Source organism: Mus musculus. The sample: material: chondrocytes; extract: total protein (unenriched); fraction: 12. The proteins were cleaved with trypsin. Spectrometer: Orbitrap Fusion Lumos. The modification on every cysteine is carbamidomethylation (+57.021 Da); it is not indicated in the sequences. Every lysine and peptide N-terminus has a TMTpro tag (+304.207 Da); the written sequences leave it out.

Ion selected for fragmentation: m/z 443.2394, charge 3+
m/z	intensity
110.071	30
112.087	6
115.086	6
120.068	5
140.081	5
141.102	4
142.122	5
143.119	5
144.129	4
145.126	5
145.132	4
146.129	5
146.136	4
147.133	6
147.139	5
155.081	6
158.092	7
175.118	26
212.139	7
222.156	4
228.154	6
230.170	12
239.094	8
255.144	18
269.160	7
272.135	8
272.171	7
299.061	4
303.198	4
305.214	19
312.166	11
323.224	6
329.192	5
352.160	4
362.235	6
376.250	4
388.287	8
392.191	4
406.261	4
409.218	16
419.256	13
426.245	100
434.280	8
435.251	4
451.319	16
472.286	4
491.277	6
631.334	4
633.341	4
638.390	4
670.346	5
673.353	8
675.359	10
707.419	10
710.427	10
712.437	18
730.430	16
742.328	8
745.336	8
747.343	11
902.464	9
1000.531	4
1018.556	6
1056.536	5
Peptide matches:
1) GGPDRDPGPR (almost certain, 99%)
Formula: C49[13C]7H91N17[15N]2O18
Calculated mass: 1326.6965 Da
Bond coverage: 7 of 9
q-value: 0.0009
What each peak is: 112.087: Imm-R-NH3 | 158.092: y1-NH3+ | 175.118: y1+ | 255.144: y2-NH3+ | 272.171: y2+ | 305.214: tag ion | 312.166: y3-NH3+ | 329.192: y3+ | 362.235: b1+ | 409.218: y4-NH3+ | 419.256: b2+ | 426.245: y4+ | 631.334: b4+ | 902.464: b6+ | 1056.536: b8+